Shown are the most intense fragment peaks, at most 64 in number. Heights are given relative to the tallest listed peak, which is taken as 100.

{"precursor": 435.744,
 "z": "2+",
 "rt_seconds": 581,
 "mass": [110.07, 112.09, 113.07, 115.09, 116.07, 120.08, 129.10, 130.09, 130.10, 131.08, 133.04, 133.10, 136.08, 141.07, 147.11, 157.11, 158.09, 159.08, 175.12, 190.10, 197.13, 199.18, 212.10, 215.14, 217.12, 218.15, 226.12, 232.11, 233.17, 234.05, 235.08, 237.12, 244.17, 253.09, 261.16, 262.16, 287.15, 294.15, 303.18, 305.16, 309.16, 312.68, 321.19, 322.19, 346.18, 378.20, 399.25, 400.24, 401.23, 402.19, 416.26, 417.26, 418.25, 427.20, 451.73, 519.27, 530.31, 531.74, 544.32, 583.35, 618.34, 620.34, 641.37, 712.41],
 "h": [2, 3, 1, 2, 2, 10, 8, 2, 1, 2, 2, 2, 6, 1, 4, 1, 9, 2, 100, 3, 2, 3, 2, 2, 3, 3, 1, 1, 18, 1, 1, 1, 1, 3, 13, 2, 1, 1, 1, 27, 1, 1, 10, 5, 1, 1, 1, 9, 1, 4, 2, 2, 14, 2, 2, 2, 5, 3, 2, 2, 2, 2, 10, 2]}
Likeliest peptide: ASAPQLQR - 0.99
Modifications: none; Molecular formula: C36H63N13O12; Backbone bonds with an ion: 6 of 7; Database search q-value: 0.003; Organism: Danio rerio; Termini: one end was not made by the enzyme
Annotated peaks:
Imm-R-17: 112.09
a2: 131.08
b2-18: 141.07
y1-18: 157.11
y1-17: 158.09
b2: 159.08
y1: 175.12
b3-18: 212.10
internal PQ: 226.12
y2: 303.18
b4-18: 309.16
y5-17(2+): 312.68
y5(2+): 321.19
y3: 416.26
y4: 544.32
y5: 641.37
y6: 712.41

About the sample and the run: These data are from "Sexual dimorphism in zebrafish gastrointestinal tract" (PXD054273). Source organism: Danio rerio. The proteins were cleaved with trypsin. Fragment spectra were generated by HCD and measured on Q Exactive HF.